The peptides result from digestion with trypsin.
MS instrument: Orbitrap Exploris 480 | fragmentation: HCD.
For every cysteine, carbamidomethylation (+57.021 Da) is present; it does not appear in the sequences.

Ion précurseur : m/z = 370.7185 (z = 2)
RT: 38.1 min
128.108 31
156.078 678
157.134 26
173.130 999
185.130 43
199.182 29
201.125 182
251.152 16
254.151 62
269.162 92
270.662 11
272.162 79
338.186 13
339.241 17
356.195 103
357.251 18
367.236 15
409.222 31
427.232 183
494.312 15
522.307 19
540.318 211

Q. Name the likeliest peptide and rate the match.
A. SLLASLH [very high]

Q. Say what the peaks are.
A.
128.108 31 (n/a)
156.078 678 (y1)
157.134 26 (int LA-CO)
173.130 999 (a2)
185.130 43 (int LA)
199.182 29 (n/a)
201.125 182 (b2)
251.152 16 (y2-H2O)
254.151 62 (int LAS-H2O)
269.162 92 (y2)
270.662 11 (y5++)
272.162 79 (int LAS)
338.186 13 (y3-H2O)
339.241 17 (n/a)
356.195 103 (y3)
357.251 18 (n/a)
367.236 15 (b4-H2O)
409.222 31 (y4-H2O)
427.232 183 (y4)
494.312 15 (n/a)
522.307 19 (y5-H2O)
540.318 211 (y5)